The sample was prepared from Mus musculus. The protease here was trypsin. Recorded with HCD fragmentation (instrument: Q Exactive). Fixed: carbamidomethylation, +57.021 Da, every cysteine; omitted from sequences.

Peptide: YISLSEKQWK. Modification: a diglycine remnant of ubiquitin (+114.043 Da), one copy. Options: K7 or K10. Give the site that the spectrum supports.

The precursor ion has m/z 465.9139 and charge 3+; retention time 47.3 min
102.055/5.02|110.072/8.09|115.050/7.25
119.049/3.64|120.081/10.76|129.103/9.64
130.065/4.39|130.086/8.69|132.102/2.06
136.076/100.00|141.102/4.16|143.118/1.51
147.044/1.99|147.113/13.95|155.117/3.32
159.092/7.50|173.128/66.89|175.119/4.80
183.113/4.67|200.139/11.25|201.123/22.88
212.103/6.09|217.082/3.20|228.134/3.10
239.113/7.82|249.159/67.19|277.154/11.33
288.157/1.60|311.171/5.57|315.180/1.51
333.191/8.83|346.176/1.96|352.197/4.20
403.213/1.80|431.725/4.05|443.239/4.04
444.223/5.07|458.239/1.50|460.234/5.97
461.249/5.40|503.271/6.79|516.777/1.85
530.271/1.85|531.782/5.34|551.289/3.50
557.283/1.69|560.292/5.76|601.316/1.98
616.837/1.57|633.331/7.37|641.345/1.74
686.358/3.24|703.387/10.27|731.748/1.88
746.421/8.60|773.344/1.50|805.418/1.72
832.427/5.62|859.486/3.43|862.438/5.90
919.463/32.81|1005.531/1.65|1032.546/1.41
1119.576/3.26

K7 is the modified position, so the peptide reads YISLSEK(+114.04)QWK. Supporting ion data: y1 at 147.113, y2 at 333.191 and y3 at 461.249. Fit: K7, not K10.

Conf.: confident, 99%
Fragment assignments:
136.076 → immonium Y
249.159 → a2
173.128 → IS-28 internal
919.463 → y6
201.123 → IS internal
147.113 → y1
277.154 → b2
703.387 → y4
129.103 → y1-18
333.191 → y2
130.086 → y1-17
159.092 → immonium W
460.234 → y6(2+)
560.292 → y8(2+)
832.427 → y5
461.249 → y3
444.223 → y3-17
102.055 → immonium E
183.113 → IS-18 internal
352.197 → y4(2+)
443.239 → y3-18
551.289 → y8-18(2+)
1119.576 → y8
686.358 → y4-17
217.082 → SE internal
346.176 → b3-18
516.777 → y7(2+)
557.283 → K(+114.04)QW internal
288.157 → SLS internal
616.837 → y9(2+)
315.180 → y2-18
1032.546 → y7